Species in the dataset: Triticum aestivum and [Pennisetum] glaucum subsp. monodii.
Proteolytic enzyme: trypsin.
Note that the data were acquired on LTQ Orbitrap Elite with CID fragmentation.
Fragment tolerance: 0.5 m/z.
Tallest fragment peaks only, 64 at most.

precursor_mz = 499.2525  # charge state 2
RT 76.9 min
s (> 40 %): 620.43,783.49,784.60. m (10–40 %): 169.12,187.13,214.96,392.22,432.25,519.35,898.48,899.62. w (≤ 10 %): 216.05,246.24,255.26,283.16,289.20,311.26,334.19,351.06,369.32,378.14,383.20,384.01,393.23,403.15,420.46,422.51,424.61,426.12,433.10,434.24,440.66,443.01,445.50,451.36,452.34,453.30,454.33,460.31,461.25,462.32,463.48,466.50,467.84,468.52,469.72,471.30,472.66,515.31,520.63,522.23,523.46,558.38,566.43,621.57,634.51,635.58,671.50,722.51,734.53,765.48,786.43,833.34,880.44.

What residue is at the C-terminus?
K = lysine.

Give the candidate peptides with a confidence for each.
VDYTSWVK
Estimated probability: 99%

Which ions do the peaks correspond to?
[(246.24, "y(2)"), (432.25, "y(3)"), (519.35, "y(4)"), (620.43, "y(5)"), (783.49, "y(6)"), (392.22, "y(6)(2+)"), (898.48, "y(7)"), (214.96, "b(2)"), (378.14, "b(3)"), (566.43, "b(5)"), (765.48, "y(6)-H2O"), (880.44, "y(7)-H2O"), (461.25, "b(4)-H2O"), (833.34, "b(7)-H2O"), (187.13, "a(2)"), (462.32, "b(4)-H2O M+1"), (621.57, "y(5) M+1"), (784.60, "y(6) M+1"), (899.62, "y(7) M+1")]